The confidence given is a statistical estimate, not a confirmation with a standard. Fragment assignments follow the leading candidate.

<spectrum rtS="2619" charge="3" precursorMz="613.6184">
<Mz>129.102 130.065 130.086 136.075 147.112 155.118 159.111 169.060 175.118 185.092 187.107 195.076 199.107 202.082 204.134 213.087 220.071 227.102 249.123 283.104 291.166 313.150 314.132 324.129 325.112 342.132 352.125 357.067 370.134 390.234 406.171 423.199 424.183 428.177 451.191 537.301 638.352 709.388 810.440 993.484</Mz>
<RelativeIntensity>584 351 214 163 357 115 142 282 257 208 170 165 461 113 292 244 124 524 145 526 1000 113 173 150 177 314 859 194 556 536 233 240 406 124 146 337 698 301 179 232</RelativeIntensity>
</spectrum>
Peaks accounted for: 147.112 [y(1) +K], 204.134 [y(2) +G], 291.166 [y(3) +S], 390.234 [y(4) +V], 537.301 [y(5) +F], 638.352 [y(6) +T], 709.388 [y(7) +A], 810.440 [y(8) +T], 129.102 [y(1)-H2O], 130.086 [y(1)-NH3], 187.107 [y(2)-NH3], 169.060 [b(2)-H2O], 283.104 [b(3)-H2O], 370.134 [b(4)-H2O], 185.092 [int(DP-CO)], 199.107 [int(PE-CO)], 202.082 [int(NS)], 213.087 [int(DP)], 227.102 [int(PE)], 249.123 [int(TF)], 314.132 [int(PES)], 342.132 [int(DPE)], 428.177 [int(PESN)]
Possible identities:
#1 EGNSVDPESNTATFVSGK [fairly high, 90%]
Theoretical neutral mass: 1837.8330 Da
Precursor error: +0.2 ppm
Explained intensity: 67%
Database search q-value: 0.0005
Measured neutral mass: 1837.833 Da
Order not fixed by the main ion series: E1-N10

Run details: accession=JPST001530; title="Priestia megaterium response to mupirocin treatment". The biological material was derived from Priestia megaterium NBRC 15308 = ATCC 14581. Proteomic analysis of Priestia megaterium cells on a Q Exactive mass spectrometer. Conditions of this sample: strain: NBRC 15308 (ATCC 14581). Digestion: trypsin. Acquired on Q Exactive.